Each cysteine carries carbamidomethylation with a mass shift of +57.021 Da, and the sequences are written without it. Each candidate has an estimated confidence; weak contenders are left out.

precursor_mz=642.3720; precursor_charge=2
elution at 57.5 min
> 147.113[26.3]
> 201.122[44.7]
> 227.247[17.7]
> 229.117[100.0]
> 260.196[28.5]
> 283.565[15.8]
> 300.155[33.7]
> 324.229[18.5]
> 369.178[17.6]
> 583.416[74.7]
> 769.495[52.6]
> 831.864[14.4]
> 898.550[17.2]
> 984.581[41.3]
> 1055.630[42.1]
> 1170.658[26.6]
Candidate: LDASQWPLLLK [0.99]
Modified residues: none | Precursor mass error: +0.7 ppm | Share of listed intensity explained: 89% | Backbone bonds with an ion: 7 of 10 | Protein match: Putative H/ACA ribonucleoprotein complex subunit 4 (dkc-1, O17919) | Location: 35-45 | Organism: Caenorhabditis elegans | Precursor neutral mass: 1282.729 Da
Peak annotations:
147.113,y1
201.122,a2
229.117,b2
260.196,y2
300.155,b3
324.229,internal PLL
369.178,b4-H2O
583.416,y5
769.495,y6
984.581,y8
1055.630,y9
1170.658,y10

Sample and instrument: The origin of the sample is Caenorhabditis elegans. The sample: material: embryos; treatment: heat stress (26 °C); extract: GFP-Trap immunoprecipitation. Digest: trypsin. Spectra from Orbitrap Exploris 480, fragmentation method HCD.